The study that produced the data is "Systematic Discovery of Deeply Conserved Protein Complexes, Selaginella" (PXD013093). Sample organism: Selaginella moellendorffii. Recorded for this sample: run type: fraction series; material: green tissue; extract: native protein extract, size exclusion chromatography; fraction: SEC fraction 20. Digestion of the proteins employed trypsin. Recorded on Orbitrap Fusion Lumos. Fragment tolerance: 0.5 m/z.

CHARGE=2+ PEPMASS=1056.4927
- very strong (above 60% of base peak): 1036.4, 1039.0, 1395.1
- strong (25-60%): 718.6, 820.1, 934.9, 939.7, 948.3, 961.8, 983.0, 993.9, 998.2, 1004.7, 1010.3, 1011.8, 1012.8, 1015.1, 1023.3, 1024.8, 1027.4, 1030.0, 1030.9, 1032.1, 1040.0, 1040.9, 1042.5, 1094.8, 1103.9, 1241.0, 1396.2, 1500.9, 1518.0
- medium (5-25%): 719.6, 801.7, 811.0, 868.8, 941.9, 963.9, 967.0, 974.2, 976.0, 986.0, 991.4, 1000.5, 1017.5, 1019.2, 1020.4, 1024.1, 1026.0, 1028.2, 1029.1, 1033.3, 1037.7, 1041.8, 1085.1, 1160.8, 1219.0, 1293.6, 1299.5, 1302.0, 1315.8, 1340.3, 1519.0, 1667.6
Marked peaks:
y8 939.7
y12 1395.1
b7 718.6
b12 1302.0
b14 1518.0
b17^2+ 948.3
y9-NH3 1037.7
b14-NH3 1500.9
b7 isotope 719.6
y12 isotope 1396.2
b14 isotope 1519.0
Proposed sequence: SNGTDKDPNEDKTDYTIAK, 90%
PTMs: none; Explained intensity: 19%